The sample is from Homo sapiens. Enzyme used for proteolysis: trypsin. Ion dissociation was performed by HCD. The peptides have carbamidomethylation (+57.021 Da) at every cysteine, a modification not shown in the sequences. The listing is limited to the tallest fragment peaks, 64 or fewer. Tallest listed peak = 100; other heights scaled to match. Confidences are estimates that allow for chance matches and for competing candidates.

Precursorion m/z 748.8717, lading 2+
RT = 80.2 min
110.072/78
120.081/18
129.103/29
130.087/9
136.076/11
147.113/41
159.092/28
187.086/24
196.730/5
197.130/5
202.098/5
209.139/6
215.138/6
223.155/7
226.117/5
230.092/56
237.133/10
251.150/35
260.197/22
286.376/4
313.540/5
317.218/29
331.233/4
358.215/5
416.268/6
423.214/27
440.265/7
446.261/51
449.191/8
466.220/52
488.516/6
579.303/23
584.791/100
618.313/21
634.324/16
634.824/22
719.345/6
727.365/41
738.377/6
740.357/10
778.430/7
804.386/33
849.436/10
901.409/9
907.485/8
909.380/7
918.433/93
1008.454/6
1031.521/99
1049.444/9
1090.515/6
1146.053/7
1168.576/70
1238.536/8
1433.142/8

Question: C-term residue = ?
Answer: Lysine [K].

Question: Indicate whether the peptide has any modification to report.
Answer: Yes, record carbamylation on the N-terminus.

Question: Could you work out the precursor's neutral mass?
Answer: The neutral mass is 1495.729 Da, from (m/z − 1.00728) × 2.

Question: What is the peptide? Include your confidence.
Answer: [+43.0058]-WVHLNWGDEGLK - 0.99

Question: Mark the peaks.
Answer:
  584.791 y10^2
  1031.521 y9
  918.433 y8
  110.072 H immonium
  1168.576 y10
  230.092 b1
  466.220 b3
  446.261 y4
  147.113 y1
  251.150 int(HL)
  804.386 y7
  317.218 y3
  129.103 y1-18
  159.092 W immonium
  579.303 b4
  634.824 y11^2 isotope
  260.197 y2
  618.313 y6
  634.324 y11^2
  237.133 int(VH)
  740.357 prec-17^2
  130.087 y1-17
  901.409 y8-17
  223.155 int(HL-28)
  209.139 int(VH-28)
  202.098 a1

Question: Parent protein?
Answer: 7SK snRNA methylphosphate capping enzyme (MEPCE, Q7L2J0), residues 586 to 597.